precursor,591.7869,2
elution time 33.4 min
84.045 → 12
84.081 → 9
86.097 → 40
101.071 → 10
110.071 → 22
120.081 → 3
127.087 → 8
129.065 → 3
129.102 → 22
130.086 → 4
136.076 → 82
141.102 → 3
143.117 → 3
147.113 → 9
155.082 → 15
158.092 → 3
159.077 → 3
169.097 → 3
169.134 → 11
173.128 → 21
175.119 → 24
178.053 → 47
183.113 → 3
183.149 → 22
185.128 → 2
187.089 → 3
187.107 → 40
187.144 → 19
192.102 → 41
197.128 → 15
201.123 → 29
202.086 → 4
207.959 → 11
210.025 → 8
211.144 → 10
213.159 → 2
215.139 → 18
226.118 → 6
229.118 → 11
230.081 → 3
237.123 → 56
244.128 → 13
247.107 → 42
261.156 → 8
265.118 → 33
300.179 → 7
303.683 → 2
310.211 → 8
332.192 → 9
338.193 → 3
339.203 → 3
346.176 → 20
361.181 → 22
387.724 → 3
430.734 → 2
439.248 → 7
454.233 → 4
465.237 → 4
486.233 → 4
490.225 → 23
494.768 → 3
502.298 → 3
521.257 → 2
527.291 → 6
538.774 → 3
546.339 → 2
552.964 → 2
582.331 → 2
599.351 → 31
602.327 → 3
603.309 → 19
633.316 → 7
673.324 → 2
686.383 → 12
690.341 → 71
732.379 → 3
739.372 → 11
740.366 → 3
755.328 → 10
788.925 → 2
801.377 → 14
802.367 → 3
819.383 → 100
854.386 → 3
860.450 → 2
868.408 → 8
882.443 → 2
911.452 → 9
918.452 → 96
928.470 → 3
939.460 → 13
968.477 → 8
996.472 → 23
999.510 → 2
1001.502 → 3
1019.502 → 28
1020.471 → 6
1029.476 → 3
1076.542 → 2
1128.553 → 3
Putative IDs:
#1 YTVESIEGER (prob. 99%)
Modifications: none | Formula: C50H79N13O20 | Calculated monoisotopic mass: 1181.5564 Da | Precursor error: +2.4 ppm | Explained intensity: 53% | Bond coverage: 8 of 9 | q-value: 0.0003 | Source protein: VanW-like protein (RAM_35885, A0A9R0P3M9) | Protein's organism: Amycolatopsis mediterranei | Measured neutral mass: 1181.559 Da
Matched peaks:
84.045  imm E-H2O
86.097  imm L/I
136.076  imm Y
158.092  y1-NH3
173.128  internal-TV-CO
175.119  y1
183.113  internal-TV-H2O
201.123  internal-TV
229.118  internal-VE
237.123  a2
247.107  b2-H2O
265.118  b2
346.176  b3-H2O
361.181  y3
490.225  y4
603.309  y5
690.341  y6
801.377  y7-H2O
819.383  y7
918.452  y8
1019.502  y9
Probable second peptide in the scan: VPIVVHEANQSPGLANK (3+), giving y1 147.113, b2 197.128, y2 261.156, b3 310.211, y3 332.192, y5 502.298, y6 599.351, y7 686.383

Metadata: Organism of origin: Amycolatopsis mediterranei S699. Peptides were generated by digestion with trypsin. Which instrument? Q Exactive.